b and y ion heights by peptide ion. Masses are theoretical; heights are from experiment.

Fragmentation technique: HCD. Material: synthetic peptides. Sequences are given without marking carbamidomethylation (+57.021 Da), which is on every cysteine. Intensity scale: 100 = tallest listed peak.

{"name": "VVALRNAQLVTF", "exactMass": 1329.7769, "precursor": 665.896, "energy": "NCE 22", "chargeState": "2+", "x": [1165.705, 1132.647, 1064.657, 1061.610, 965.589, 948.526, 852.505, 792.425, 724.446, 653.409, 607.345, 583.356, 566.827, 539.366, 532.832, 483.298, 479.286, 426.756, 383.265, 366.202, 270.181, 267.134, 199.144, 166.086], "RelativeIntensity": [3, 5, 74, 1, 37, 2, 20, 1, 5, 1, 2, 59, 1, 2, 38, 80, 5, 17, 1, 10, 3, 100, 7, 8], "label": ["b_11", "y_10", "b_10", "y_9", "b_9", "y_8", "b_8", "y_7", "b_7", "b_6", "y_5", "b_11^2", "y_10^2", "b_5", "b_10^2", "b_9^2", "y_4", "b_8^2", "b_4", "y_3", "b_3", "y_2", "b_2", "y_1"]}

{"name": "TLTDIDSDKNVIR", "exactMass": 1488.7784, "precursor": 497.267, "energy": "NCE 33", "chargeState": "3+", "x": [1174.606, 1059.579, 946.495, 831.468, 744.436, 694.873, 638.331, 587.807, 530.293, 501.314, 473.751, 416.238, 387.271, 372.722, 316.187, 315.208, 288.203, 215.139, 175.119], "RelativeIntensity": [2, 6, 30, 16, 8, 7, 100, 24, 41, 14, 21, 16, 5, 1, 2, 4, 6, 25, 14], "label": ["y_10", "y_9", "y_8", "y_7", "y_6", "y_12^2", "y_11^2", "y_10^2", "y_9^2", "y_4", "y_8^2", "y_7^2", "y_3", "y_6^2", "b_3", "y_5^2", "y_2", "b_2", "y_1"]}

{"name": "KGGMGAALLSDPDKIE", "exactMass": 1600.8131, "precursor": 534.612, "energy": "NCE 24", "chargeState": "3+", "x": [1213.588, 1001.508, 916.462, 886.482, 803.378, 799.449, 727.887, 716.346, 686.365, 671.345, 601.319, 573.281, 515.277, 504.266, 502.244, 501.258, 458.735, 443.744, 431.207, 402.193, 400.228, 389.239, 358.677, 343.686, 301.163, 287.144, 261.145, 148.060], "RelativeIntensity": [2, 13, 8, 3, 51, 23, 40, 20, 100, 13, 75, 35, 2, 3, 5, 5, 8, 11, 1, 4, 20, 2, 8, 18, 41, 2, 3, 28], "label": ["b_13", "b_11", "y_8", "b_10", "y_7", "b_9", "b_15^2", "y_6", "b_8", "b_14^2", "y_5", "b_7", "y_9^2", "y_4", "b_6", "b_11^2", "y_8^2", "b_10^2", "b_5", "y_7^2", "b_9^2", "y_3", "y_6^2", "b_8^2", "y_5^2", "b_7^2", "y_2", "y_1"]}

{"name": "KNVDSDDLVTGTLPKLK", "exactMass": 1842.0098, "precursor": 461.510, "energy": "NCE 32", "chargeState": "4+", "x": [956.614, 887.411, 857.545, 774.326, 756.498, 728.370, 699.476, 659.299, 650.380, 623.302, 598.429, 592.866, 544.273, 544.267, 535.353, 485.345, 478.811, 457.241, 429.276, 388.292, 378.753, 350.242, 342.214, 330.153, 299.718, 260.197, 243.176, 243.145, 147.113], "RelativeIntensity": [2, 21, 37, 84, 49, 3, 15, 21, 2, 2, 20, 2, 12, 12, 2, 100, 15, 22, 56, 5, 13, 2, 16, 2, 2, 15, 4, 6, 23], "label": ["y_9", "b_8", "y_8", "b_7", "y_7", "b_14^2", "y_6", "b_6", "y_12^2", "b_12^2", "y_5", "y_11^2", "b_5", "b_10^2", "y_10^2", "y_4", "y_9^2", "b_4", "y_8^2", "y_3", "y_7^2", "y_6^2", "b_3", "b_6^2", "y_5^2", "y_2", "y_4^2", "b_2", "y_1"]}

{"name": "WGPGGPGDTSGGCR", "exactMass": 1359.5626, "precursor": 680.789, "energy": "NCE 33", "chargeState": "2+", "x": [1174.491, 1117.469, 1020.416, 963.395, 906.373, 809.321, 752.299, 724.305, 637.272, 609.278, 587.749, 559.238, 552.257, 536.225, 510.712, 482.201, 455.204, 453.690, 449.193, 398.182, 392.171, 341.161, 335.150, 244.108, 175.119], "RelativeIntensity": [11, 9, 25, 21, 42, 10, 8, 1, 31, 1, 29, 100, 1, 12, 4, 15, 10, 22, 8, 4, 3, 3, 2, 7, 5], "label": ["y_13", "y_12", "y_11", "y_10", "y_9", "y_8", "y_7", "b_8", "y_6", "b_7", "y_13^2", "y_12^2", "b_6", "y_5", "y_11^2", "y_10^2", "b_5", "y_9^2", "y_4", "b_4", "y_3", "b_3", "y_2", "b_2", "y_1"]}

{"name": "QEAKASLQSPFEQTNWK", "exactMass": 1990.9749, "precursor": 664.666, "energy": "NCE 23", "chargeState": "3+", "x": [1264.596, 1136.537, 1049.505, 952.452, 943.484, 932.465, 867.944, 856.452, 832.426, 805.384, 773.381, 728.394, 722.857, 676.341, 632.801, 594.306, 568.772, 548.283, 525.256, 520.772, 476.730, 472.246, 447.235, 428.730, 364.701, 333.192, 329.146, 258.108, 147.113], "RelativeIntensity": [1, 23, 52, 15, 18, 2, 12, 9, 2, 17, 1, 5, 1, 12, 4, 2, 35, 8, 100, 3, 1, 14, 4, 7, 1, 5, 1, 5, 4], "label": ["y_10", "y_9", "y_8", "y_7", "b_9", "y_16^2", "y_15^2", "b_8", "y_14^2", "y_6", "b_14^2", "b_7", "b_13^2", "y_5", "y_10^2", "b_11^2", "y_9^2", "y_4", "y_8^2", "b_10^2", "y_7^2", "b_9^2", "y_3", "b_8^2", "b_7^2", "y_2", "b_3", "b_2", "y_1"]}

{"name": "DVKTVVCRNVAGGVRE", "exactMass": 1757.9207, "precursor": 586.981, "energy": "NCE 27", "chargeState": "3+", "x": [801.421, 772.920, 708.872, 687.378, 678.856, 658.349, 621.835, 608.814, 588.310, 586.316, 559.280, 543.314, 536.782, 517.273, 479.761, 479.265, 444.245, 343.198, 215.103, 148.060], "RelativeIntensity": [2, 34, 100, 3, 1, 32, 2, 24, 12, 28, 8, 4, 2, 6, 3, 3, 5, 4, 4, 11], "label": ["y_8", "y_14^2", "y_13^2", "y_7", "b_13^2", "y_12^2", "b_11^2", "y_11^2", "y_6", "b_10^2", "y_10^2", "b_5", "b_9^2", "y_5", "b_8^2", "y_9^2", "b_4", "b_3", "b_2", "y_1"]}

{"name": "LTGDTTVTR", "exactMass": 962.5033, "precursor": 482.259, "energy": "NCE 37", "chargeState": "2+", "x": [850.427, 749.379, 577.330, 476.283, 375.235, 276.167, 215.139, 175.119], "RelativeIntensity": [60, 100, 52, 16, 10, 7, 15, 54], "label": ["y_8", "y_7", "y_5", "y_4", "y_3", "y_2", "b_2", "y_1"]}

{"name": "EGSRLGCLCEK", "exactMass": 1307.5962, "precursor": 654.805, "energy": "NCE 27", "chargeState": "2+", "x": [1179.561, 1162.498, 1033.455, 879.406, 873.425, 766.322, 760.341, 709.301, 600.310, 590.284, 581.753, 561.773, 549.270, 543.289, 518.257, 517.231, 436.186, 430.204, 380.674, 276.155, 187.071, 147.113], "RelativeIntensity": [3, 52, 34, 16, 39, 21, 17, 6, 17, 100, 8, 6, 15, 7, 3, 9, 41, 13, 3, 30, 2, 42], "label": ["y_10", "b_10", "b_9", "y_7", "b_8", "y_6", "b_7", "y_5", "b_6", "y_10^2", "b_10^2", "y_9^2", "y_4", "b_5", "y_8^2", "b_9^2", "y_3", "b_4", "b_7^2", "y_2", "b_2", "y_1"]}

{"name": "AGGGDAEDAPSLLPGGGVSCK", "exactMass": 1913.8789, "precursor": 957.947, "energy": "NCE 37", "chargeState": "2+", "x": [1557.758, 1486.721, 1357.678, 1242.651, 1171.614, 1074.561, 1041.448, 987.529, 928.364, 874.445, 841.332, 761.361, 744.279, 673.242, 664.308, 607.287, 586.311, 558.215, 550.265, 493.244, 429.173, 394.175, 358.136, 307.143, 243.109, 186.087, 147.113, 129.066], "RelativeIntensity": [1, 1, 1, 2, 13, 2, 1, 2, 1, 10, 1, 100, 2, 5, 10, 10, 1, 5, 6, 3, 5, 24, 14, 9, 2, 2, 3, 2], "label": ["y_16", "y_15", "y_14", "y_13", "y_12", "y_11", "b_12", "y_10", "b_11", "y_9", "b_10", "y_8", "b_9", "b_8", "y_7", "y_6", "y_12^2", "b_7", "y_5", "y_4", "b_6", "y_3", "b_5", "y_2", "b_4", "b_3", "y_1", "b_2"]}

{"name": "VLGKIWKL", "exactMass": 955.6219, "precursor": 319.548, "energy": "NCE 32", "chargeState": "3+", "x": [744.477, 687.455, 559.360, 446.276, 372.742, 344.231, 270.181, 260.197, 213.160, 132.102], "RelativeIntensity": [32, 3, 22, 53, 17, 7, 3, 100, 4, 25], "label": ["y_6", "y_5", "y_4", "y_3", "y_6^2", "y_5^2", "b_3", "y_2", "b_2", "y_1"]}

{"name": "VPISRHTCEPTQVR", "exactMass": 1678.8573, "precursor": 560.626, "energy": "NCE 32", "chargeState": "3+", "x": [1127.526, 990.467, 889.420, 790.902, 742.375, 729.389, 703.846, 690.405, 685.833, 642.317, 600.346, 564.267, 553.346, 540.766, 503.294, 476.245, 445.213, 402.246, 300.677, 197.128, 175.119], "RelativeIntensity": [2, 4, 11, 100, 92, 12, 3, 4, 77, 3, 56, 1, 1, 5, 4, 1, 1, 2, 8, 9, 7], "label": ["y_9", "y_8", "y_7", "y_13^2", "y_12^2", "y_6", "b_12^2", "b_6", "y_11^2", "y_10^2", "y_5", "y_9^2", "b_5", "b_9^2", "y_4", "b_8^2", "y_7^2", "y_3", "y_5^2", "b_2", "y_1"]}

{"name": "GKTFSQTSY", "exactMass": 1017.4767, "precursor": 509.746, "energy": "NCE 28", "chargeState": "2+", "x": [837.410, 833.368, 750.378, 649.330, 585.251, 521.272, 498.219, 434.240, 419.209, 375.693, 370.161, 325.169, 287.171, 269.113, 186.124, 182.081], "RelativeIntensity": [34, 3, 24, 18, 7, 8, 4, 18, 2, 4, 17, 2, 5, 58, 25, 100], "label": ["b_8", "y_7", "b_7", "b_6", "y_5", "b_5", "y_4", "b_4", "b_8^2", "b_7^2", "y_3", "b_6^2", "b_3", "y_2", "b_2", "y_1"]}